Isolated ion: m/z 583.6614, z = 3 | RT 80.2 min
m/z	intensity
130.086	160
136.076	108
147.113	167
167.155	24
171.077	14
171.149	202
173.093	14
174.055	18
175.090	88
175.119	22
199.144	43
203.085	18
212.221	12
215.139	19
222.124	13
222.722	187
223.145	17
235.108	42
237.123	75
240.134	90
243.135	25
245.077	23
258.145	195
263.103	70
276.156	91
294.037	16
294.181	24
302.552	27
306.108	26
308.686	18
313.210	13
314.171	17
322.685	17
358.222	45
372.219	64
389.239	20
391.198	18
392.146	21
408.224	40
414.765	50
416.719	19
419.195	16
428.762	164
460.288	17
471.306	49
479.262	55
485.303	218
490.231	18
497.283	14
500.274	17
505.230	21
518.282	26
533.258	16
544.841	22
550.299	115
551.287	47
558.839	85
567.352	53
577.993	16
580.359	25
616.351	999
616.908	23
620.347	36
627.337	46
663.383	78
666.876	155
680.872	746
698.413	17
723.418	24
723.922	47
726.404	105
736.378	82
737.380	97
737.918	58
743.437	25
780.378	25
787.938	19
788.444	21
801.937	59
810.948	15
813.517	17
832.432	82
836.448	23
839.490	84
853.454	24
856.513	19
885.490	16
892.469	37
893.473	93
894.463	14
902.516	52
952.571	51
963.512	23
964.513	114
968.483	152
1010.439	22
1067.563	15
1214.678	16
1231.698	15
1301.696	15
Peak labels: y1-NH3 130.09, Y immonium 136.08, y1 147.11, internal EI-CO 215.14, internal YA 235.11, internal EI 243.14, internal DE 245.08, y2-H2O 258.15, internal FD 263.10, y2 276.16, b2 313.21, b5-NH3²⁺ 314.17, b5²⁺ 322.69, b6²⁺ 372.22, y3 389.24, internal FDE 392.15, b7²⁺ 428.76, b8²⁺ 485.30, y4-H2O 500.27, internal LFDE 505.23, y4 518.28, b9²⁺ 558.84, b10²⁺ 616.35, b5-NH3 627.34, b11²⁺ 680.87, b6-NH3 726.40, b6 743.44, y6 780.38, y13-H2O²⁺ 787.94, y13-H2O²⁺ M+1 788.44, b13²⁺ 801.94, b7-NH3 839.49, b7 856.51, b8-NH3 952.57, b10-NH3 1214.68, b10 1231.70
Sequences that fit: {"RRPYAVILFDEIEK": "very high"}
Error: +0.2 ppm; Intensity explained: 57%; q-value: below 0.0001

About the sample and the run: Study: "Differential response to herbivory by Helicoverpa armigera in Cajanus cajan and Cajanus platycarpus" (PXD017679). Sampled organism(s): Cajanus cajan. Leaf protein extraction, FASP digestion with trypsin, C18 stage-tip cleanup, LC-MS/MS on Q Exactive HF. Experimental condition: material: leaf. Cleavage enzyme: trypsin. The measurements were made on Q Exactive HF.